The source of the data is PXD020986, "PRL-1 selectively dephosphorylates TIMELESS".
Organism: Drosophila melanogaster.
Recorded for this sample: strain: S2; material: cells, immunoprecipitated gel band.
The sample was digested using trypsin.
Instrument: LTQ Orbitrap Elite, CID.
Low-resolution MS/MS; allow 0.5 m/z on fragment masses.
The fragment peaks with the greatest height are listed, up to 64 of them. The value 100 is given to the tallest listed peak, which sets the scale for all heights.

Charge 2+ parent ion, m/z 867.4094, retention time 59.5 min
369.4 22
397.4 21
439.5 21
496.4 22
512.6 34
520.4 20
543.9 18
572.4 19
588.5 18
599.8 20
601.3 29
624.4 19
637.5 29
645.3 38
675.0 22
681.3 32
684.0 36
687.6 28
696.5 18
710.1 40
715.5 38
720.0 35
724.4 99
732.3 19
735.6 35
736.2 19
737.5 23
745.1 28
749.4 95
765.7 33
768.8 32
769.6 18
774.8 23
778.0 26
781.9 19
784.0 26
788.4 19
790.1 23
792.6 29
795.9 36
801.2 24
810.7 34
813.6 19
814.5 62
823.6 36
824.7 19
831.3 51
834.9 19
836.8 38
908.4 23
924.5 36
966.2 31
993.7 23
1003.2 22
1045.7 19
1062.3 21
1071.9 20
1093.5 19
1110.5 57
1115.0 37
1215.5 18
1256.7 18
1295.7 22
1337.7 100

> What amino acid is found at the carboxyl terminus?
Methionine, symbol M.

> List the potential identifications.
SIPVVQWNNEQSTTM
Conf.: very likely

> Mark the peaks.
y4 439.5, y6 696.5, y8 924.5, y9 1110.5, y11 1337.7, b4 397.4, b5 496.4, b6 624.4, b11 1295.7, y9-NH3 1093.5, b7-H2O 792.6, a4 369.4, b7 or y7 810.7

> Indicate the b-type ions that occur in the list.
b4, b5, b6 and b11.

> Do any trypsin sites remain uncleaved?
The peptide contains none.